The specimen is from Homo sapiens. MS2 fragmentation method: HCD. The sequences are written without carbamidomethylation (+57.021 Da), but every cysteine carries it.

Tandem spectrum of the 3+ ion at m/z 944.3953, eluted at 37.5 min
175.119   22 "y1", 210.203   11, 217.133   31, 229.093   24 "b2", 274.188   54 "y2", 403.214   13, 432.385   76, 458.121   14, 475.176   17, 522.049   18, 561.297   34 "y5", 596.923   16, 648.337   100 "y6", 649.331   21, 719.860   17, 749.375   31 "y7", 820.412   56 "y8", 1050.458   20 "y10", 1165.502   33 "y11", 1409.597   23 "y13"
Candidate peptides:
1) NNPFSSTDANGDSNPFDDDATSGTEVR isolated at M+1 (90%)
Modifications: none; Chemical formula: C114H168N34O51; Explained intensity: 63%; Backbone bonds with an ion: 10 of 26; Observed mass: 2830.164 Da (M+1 peak)